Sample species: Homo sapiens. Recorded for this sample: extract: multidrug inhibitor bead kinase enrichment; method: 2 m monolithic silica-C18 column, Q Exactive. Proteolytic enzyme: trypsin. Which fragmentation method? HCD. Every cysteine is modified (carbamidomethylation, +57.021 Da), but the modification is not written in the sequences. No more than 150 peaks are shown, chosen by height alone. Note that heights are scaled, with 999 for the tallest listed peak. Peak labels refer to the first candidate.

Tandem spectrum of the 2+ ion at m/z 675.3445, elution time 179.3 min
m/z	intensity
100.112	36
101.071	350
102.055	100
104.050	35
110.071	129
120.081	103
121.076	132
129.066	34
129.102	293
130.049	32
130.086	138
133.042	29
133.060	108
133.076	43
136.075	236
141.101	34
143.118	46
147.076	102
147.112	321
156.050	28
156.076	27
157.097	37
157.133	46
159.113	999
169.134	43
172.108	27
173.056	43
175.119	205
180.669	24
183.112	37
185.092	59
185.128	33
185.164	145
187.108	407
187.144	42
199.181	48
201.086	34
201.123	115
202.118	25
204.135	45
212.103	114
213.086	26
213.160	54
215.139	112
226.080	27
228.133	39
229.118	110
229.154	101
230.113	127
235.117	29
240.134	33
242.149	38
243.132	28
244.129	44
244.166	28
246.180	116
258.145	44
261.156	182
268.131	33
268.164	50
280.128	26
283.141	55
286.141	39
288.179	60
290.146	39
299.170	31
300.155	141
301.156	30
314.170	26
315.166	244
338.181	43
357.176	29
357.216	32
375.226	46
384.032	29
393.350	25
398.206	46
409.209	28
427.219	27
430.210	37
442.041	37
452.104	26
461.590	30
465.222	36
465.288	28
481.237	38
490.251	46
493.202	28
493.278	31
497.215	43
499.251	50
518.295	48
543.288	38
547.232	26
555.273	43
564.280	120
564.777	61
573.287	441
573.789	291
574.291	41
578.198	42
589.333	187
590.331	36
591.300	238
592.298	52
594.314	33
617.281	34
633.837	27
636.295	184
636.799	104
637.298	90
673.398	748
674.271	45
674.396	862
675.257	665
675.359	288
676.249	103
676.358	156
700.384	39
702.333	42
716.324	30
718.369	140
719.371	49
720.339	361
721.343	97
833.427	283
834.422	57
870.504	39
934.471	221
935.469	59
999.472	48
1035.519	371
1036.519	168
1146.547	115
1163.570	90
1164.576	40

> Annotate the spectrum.
147.112: y_1 | 246.180: y_2 | 375.226: y_3 | 490.251: y_4 | 591.300: y_5 | 720.339: y_6 | 833.427: y_7 | 934.471: y_8 | 1035.519: y_9 | 1163.570: y_10 | 187.108: b_2 | 315.166: b_3 | 129.102: y_1-H2O | 130.086: y_1-NH3 | 229.154: y_2-NH3 | 357.216: y_3-H2O | 573.287: y_5-H2O | 702.333: y_6-H2O | 1146.547: y_10-NH3 | 398.206: b_4-H2O | 499.251: b_5-H2O | 159.113: a_2 | 187.144: int TL-CO | 201.123: int EV-CO | 202.118: int QT-CO | 212.103: int QT-H2O | 215.139: int TL | 228.133: int VQ | 229.118: int EV | 230.113: int QT | 243.132: int LQ(+0.98) | 101.071: imm Q | 102.055: imm E | 574.291: y_5-H2O 13C | 592.298: y_5 13C | 721.343: y_6 13C | 935.469: y_8 13C | 1036.519: y_9 13C | 1164.576: y_10 13C

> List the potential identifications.
SVQTTLQ(+0.98)TDEVK
Confidence in the match: secure
Not ruled out: none in contention

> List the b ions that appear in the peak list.
b2 and b3.

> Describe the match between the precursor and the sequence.
The theoretical m/z is 675.3434, which gives an error of +1.7 ppm.

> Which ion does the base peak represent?
At m/z 159.113 the ion is a_2, which denotes the first 2 residues (SV), charge 1+, minus CO.

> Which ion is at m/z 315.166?
The peak at m/z 315.166 comes from b_3, that is, the first 3 residues (SVQ), charge 1+.